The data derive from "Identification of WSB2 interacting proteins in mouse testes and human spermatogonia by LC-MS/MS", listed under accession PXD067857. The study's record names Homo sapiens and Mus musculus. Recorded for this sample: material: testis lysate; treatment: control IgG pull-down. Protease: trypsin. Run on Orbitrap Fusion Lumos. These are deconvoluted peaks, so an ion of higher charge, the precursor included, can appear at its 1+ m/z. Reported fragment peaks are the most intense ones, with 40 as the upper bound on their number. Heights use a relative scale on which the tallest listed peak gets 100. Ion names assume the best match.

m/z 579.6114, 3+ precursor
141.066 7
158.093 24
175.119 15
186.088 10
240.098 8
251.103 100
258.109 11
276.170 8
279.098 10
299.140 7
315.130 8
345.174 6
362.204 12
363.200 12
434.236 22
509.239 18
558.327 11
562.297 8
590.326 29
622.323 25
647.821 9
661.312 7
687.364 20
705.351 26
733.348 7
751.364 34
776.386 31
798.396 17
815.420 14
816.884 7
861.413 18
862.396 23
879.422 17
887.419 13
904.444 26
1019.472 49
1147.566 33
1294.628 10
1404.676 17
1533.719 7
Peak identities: y1 +R (175.119), y2 +T (276.170), y3 +S (363.200), y4 +A (434.236), y5 +K[Formyl] (590.326), y6 +D (705.351), y7 +A (776.386), y8 +Q (904.444), y9 +D (1019.472), y10 +K (1147.566), y11 +F (1294.628), y11++ (647.821), b2 +NA (186.088), b3 +E (315.130), y8-NH3 (887.419), y12-H2O (1404.676), y13-H2O (1533.719), a2 (158.093), internal EQ-H2O (240.098), internal EQ (258.109)
Rank 1: NAEQFKDQADK[Formyl]ASTR (prob. 0.90)
Formula: C71H113N23O28; Monoisotopic mass: 1735.8125 Da; Backbone bonds with an ion: 13 of 14; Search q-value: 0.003; Measured neutral mass: 1735.812 Da; Residues whose order the peaks leave open: N1-A2